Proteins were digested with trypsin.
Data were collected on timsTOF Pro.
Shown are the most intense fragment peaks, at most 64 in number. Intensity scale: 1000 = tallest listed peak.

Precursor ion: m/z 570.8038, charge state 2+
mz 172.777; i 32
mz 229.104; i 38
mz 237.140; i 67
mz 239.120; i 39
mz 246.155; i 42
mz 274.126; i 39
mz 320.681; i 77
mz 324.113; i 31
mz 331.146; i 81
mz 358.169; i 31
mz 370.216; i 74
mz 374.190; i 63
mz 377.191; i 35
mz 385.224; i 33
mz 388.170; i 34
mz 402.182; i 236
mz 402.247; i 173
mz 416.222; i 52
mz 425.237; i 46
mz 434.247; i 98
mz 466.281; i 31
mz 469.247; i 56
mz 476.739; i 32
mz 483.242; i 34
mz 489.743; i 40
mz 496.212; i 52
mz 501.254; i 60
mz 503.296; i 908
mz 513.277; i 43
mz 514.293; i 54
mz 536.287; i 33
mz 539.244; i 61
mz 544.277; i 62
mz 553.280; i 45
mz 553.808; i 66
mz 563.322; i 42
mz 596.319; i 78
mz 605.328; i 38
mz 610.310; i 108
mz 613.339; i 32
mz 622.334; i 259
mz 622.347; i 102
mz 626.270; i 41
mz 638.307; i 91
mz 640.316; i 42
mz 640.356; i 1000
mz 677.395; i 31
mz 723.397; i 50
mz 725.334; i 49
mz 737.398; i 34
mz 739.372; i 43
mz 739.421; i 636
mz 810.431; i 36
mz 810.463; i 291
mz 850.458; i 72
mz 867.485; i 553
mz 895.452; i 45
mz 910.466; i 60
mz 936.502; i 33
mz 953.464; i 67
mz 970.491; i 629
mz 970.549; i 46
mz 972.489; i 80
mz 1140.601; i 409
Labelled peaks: 246.155 y2, 402.247 y4, 503.296 y5, 640.356 y6, 320.681 y6++, 739.421 y7, 370.216 y7++, 810.463 y8, 867.485 y9, 434.247 y9++, 970.491 y10, 274.126 b3, 331.146 b4, 402.182 b5, 501.254 b6, 638.307 b7, 895.452 b10, 385.224 y4-NH3, 622.347 y6-H2O, 850.458 y9-NH3, 425.237 y9-H2O++, 953.464 y10-NH3, 476.739 y10-H2O++, 483.242 b6-H2O, 374.190 a5, 1140.601 precursor
Likeliest peptide: GLCGAVHTGVAR
How sure: 99%
Modified residues: none; Molecular formula: C47H81N17O14S; Theoretical neutral mass: 1139.5870 Da; Error: +5.3 ppm; Neutral mass: 1139.593 Da; Order not fixed by the main ion series: G1-L2, G9-V10, A11-R12